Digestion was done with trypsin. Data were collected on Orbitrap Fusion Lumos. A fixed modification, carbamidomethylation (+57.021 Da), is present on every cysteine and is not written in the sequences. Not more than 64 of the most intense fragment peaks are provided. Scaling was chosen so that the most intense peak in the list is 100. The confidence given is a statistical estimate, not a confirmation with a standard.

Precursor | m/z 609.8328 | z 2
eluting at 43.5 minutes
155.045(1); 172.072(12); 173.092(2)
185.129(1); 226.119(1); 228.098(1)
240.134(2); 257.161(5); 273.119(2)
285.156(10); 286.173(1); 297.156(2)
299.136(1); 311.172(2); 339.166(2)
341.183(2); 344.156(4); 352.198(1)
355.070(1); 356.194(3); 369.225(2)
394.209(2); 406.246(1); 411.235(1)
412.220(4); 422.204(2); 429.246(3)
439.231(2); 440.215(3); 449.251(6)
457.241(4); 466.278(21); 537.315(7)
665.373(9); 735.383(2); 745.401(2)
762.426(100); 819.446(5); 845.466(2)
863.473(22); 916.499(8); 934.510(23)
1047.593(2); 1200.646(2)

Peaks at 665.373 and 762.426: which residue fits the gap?
The separation is 97.053, consistent with proline (P) at residue mass 97.053.

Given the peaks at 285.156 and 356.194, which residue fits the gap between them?
Peak-to-peak difference 71.038; matches alanine (A), residue mass 71.037.

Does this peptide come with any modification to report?
None.

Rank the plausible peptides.
GNIATPGAAPPPR
Reliability: very high, 99%

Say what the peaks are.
{"155.05": "b2-NH3", "172.07": "b2", "173.09": "int(AT)", "185.13": "int(IA)", "226.12": "int(PGA)", "240.13": "int(AAP)", "257.16": "a3", "285.16": "b3", "297.16": "int(PGAA)", "339.17": "b4-NH3", "352.20": "y3-NH3", "356.19": "b4", "369.23": "y3", "394.21": "int(PGAAP)", "429.25": "a5", "439.23": "b5-H2O", "440.22": "b5-NH3", "449.25": "y4-NH3", "457.24": "b5", "466.28": "y4", "537.32": "y5", "665.37": "y7", "735.38": "b9-H2O", "745.40": "y8-NH3", "762.43": "y8", "845.47": "y9-H2O", "863.47": "y9", "916.50": "y10-H2O", "934.51": "y10", "1047.59": "y11"}

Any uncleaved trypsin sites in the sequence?
Missed sites: 0.

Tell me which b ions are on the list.
b2, b3, b4 and b5.

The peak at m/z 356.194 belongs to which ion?
m/z 356.194, ion b4, the first 4 residues (GNIA), charge 1+.